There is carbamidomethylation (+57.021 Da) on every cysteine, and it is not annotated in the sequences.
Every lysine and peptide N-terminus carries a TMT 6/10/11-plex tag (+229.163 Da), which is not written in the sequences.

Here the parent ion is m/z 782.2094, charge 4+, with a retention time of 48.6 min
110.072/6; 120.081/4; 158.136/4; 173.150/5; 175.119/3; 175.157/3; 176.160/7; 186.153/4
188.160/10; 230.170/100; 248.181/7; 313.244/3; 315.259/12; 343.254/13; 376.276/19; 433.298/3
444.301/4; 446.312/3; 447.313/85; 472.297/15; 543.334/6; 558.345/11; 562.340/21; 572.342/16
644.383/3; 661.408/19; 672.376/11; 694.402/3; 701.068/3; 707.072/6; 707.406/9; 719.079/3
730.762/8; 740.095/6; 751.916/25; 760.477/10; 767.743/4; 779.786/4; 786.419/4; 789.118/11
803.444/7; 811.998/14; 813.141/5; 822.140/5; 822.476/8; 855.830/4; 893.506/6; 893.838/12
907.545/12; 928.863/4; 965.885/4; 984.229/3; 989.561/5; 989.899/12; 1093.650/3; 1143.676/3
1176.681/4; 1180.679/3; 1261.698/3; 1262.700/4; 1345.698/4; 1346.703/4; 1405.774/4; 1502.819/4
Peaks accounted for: 376.28 = y1 +K, 447.31 = y2 +A, 562.34 = y3 +D, 661.41 = y4 +V, 760.48 = y5 +V, 907.55 = y6 +F, 1093.65 = y8 +SV, 1180.68 = y9 +S, 343.25 = b1 +I, 472.30 = b2 +E, 543.33 = b3 +A, 707.41 = b13+++, 822.48 = b16+++ +VFV, 893.84 = b18+++ +VD, 644.38 = y4-NH3, 315.26 = a1, 444.30 = a2, 120.08 = imm(F), 230.17 = whole tag
ID: IEAQNKP(ox)FDAKSSVFVVDAK - 0.70
Precursor neutral mass: 3124.808 Da

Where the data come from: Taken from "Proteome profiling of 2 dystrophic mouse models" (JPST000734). Species sampled: Mus musculus. Recorded for this sample: strain: C57BL/6 background; material: tibialis anterior muscle; health: mixed: healthy and Duchenne muscular dystrophy models; multiplexed genotypes: wild type, mdx, mdx52 (3 mice each); fraction: IEF fraction 66. Digestion was done with trypsin. How were the spectra acquired? On Q Exactive, using HCD.